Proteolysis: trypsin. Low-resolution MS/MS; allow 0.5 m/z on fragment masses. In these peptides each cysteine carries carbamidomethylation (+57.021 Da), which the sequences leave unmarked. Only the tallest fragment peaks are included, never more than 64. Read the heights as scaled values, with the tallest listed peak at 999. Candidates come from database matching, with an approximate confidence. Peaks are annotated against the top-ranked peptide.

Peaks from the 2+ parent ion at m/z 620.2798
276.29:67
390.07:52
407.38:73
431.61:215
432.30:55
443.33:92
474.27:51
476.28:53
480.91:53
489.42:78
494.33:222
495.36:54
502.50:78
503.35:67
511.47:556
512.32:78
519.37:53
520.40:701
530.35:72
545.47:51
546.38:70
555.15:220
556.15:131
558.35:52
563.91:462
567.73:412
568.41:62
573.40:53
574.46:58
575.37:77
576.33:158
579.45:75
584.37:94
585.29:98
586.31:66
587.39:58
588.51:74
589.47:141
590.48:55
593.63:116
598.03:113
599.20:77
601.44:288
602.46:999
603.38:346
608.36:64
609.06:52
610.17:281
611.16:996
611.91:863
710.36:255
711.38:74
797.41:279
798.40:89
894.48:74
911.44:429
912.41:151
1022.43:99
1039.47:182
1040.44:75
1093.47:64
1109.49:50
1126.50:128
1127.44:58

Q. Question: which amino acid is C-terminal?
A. Lysine (K)

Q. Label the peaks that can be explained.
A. {"y2 +EK": 276.29, "y3 +M": 407.38, "y4 +S": 494.33, "y6 +SE": 710.36, "y7 +S": 797.41, "y8 +N": 911.44, "y9 +Q": 1039.47, "y9++": 520.40, "y10 +S": 1126.50, "y10++": 563.91, "b4": 443.33, "b5 +S": 530.35, "b10": 1093.47, "y4-H2O": 476.28, "y8-NH3": 894.48, "y9-NH3": 1022.43, "y9-H2O++": 511.47, "y10-NH3": 1109.49, "prec-H2O++": 611.16, "y4 M+1": 495.36, "y6 M+1": 711.38, "y7 M+1": 798.40, "y8 M+1": 912.41, "y9 M+1": 1040.44, "y10 M+1": 1127.44}

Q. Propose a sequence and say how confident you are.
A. ISQNSSESMEK, 99%

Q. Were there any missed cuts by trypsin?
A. Zero.